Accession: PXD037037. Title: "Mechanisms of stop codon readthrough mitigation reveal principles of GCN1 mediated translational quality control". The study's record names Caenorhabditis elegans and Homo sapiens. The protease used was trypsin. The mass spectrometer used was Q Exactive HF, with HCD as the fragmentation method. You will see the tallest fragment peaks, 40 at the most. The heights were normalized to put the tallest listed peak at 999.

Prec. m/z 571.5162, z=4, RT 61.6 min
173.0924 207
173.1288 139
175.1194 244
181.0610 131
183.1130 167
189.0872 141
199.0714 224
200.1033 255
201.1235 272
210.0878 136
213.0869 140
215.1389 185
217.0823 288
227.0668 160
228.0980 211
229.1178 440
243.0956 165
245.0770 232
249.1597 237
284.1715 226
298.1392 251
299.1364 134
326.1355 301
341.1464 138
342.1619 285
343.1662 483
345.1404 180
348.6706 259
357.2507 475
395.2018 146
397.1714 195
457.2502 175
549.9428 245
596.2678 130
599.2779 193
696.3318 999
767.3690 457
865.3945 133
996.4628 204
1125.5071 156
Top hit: EDVAQATSEQVETQAPADEHK
Confidence in the match: probable
Chemical formula: C93H147N27O40; Calculated monoisotopic mass: 2282.0299 Da; Mass error: +2.6 ppm; Matched intensity: 54%; Bonds covered: 6 of 20; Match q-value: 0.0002; From protein: 32 kDa GBP (lec-2, Q20684); Location: 521-541; Precursor neutral mass: 2282.036 Da; Order not fixed by the main ion series: E1-D2, V3-V11, E12-Q14, A17-E19, H20-K21
Peak labels: 173.09 -> AT internal, 189.09 -> TS internal, 200.10 -> AQ internal, 201.12 -> VE-CO internal, 217.08 -> a2, 227.07 -> b2-H2O, 229.12 -> VE internal, 245.08 -> b2, 284.17 -> y2, 326.14 -> b3-H2O, 345.14 -> SEQ internal, 348.67 -> y6^2, 395.20 -> y3-H2O, 397.17 -> b4-H2O, 596.27 -> b6-H2O, 599.28 -> y5, 696.33 -> y6, 767.37 -> y7, 1125.51 -> y10